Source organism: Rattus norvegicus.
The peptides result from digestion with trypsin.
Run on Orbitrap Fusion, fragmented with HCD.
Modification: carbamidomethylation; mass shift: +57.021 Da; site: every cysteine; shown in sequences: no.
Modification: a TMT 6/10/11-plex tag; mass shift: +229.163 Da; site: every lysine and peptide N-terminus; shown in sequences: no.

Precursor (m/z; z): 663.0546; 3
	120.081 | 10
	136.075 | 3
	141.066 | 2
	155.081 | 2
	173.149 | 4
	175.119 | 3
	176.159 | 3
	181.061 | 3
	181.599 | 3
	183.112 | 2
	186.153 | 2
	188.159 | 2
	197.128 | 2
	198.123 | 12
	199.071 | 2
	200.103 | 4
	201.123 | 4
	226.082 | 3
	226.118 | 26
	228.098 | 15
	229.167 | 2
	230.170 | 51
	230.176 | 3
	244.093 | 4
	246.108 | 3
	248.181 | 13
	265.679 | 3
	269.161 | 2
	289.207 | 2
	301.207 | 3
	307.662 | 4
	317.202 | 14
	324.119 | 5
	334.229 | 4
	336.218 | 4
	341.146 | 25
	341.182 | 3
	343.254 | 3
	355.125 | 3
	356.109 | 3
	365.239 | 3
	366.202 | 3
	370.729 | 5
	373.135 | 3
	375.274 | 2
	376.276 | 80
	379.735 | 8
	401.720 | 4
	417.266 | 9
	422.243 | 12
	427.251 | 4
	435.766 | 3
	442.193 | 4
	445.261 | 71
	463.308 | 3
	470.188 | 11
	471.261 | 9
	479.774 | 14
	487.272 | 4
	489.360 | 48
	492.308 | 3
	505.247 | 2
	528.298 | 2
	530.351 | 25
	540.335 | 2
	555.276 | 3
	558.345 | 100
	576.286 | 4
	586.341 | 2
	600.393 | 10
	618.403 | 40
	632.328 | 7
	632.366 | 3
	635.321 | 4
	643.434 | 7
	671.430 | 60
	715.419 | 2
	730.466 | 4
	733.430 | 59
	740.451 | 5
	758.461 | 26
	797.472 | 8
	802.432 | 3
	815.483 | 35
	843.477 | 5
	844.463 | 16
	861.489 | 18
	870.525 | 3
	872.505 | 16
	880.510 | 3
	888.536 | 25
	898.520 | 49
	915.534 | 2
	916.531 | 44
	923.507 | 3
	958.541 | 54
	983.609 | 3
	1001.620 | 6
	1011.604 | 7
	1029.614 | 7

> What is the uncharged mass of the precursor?
It comes to 1986.142 Da, via (m/z − 1.00728) × 3.

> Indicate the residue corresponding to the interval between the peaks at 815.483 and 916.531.
The spacing of 101.048 matches threonine (T), whose residue mass is 101.048.

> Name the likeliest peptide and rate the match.
1. SQILSGTLPQDELK (secure, 99%)

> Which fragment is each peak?
376.276: y1
489.360: y2
618.403: y3
733.430: y4
861.489: y5
958.541: y6
479.774: y6++
317.202: b1
445.261: b2
558.345: b3
671.430: b4
758.461: b5
815.483: b6
916.531: b7
1029.614: b8
600.393: y3-H2O
715.419: y4-H2O
843.477: y5-H2O
844.463: y5-NH3
422.243: y5-H2O++
471.261: y6-NH3++
427.251: b2-H2O
540.335: b3-H2O
740.451: b5-H2O
797.472: b6-H2O
898.520: b7-H2O
1011.604: b8-H2O
289.207: a1
417.266: a2
530.351: a3
643.434: a4
730.466: a5
888.536: a7
1001.620: a8
183.112: int. LS-H2O
198.123: int. PQ-CO
201.123: int. LS
226.118: int. PQ
228.098: int. SGT-H2O
244.093: int. QD
246.108: int. SGT
341.146: int. PQD
355.125: int. QDE-H2O
373.135: int. QDE
470.188: int. PQDE
230.170: whole tag

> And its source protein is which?
Dedicator of cyto-kinesis 1 (Dock1, A0ABK0LYE1), residues 130 to 143; number of other genes with the same peptide: 1.

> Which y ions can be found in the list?
y1, y2, y3, y4, y5 and y6.

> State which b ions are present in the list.
b1, b2, b3, b4, b5, b6, b7 and b8.